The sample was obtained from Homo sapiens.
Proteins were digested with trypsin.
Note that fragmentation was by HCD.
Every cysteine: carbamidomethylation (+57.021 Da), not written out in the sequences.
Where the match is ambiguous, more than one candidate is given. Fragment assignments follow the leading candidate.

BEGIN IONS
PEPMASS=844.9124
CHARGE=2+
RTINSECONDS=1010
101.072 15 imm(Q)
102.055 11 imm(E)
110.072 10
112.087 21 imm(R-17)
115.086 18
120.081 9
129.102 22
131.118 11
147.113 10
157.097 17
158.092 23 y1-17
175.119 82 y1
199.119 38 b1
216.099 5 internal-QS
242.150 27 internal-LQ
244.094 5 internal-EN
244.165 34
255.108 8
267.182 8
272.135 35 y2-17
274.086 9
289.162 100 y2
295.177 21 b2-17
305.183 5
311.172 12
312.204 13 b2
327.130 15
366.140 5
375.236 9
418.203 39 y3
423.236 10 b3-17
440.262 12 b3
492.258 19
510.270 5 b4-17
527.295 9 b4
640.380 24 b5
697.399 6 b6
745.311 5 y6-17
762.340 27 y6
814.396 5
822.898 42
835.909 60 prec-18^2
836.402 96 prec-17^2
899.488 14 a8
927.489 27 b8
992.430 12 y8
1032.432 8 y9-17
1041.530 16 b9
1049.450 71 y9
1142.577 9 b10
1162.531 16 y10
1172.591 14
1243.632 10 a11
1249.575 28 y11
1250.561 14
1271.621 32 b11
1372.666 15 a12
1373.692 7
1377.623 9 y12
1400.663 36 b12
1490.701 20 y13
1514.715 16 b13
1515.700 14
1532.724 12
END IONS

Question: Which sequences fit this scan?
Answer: (+42.01)-RLQSIGTENTEENR
Probability correct: 99%
Could also be: -

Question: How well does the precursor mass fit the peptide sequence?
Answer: Calc. m/z 844.9135, error -1.4 ppm.

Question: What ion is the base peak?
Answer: At m/z 289.162: y2, corresponding to the last 2 residues (NR), charge 1+.

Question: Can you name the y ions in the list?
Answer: y1, y2, y3, y6, y8, y9, y10, y11, y12 and y13.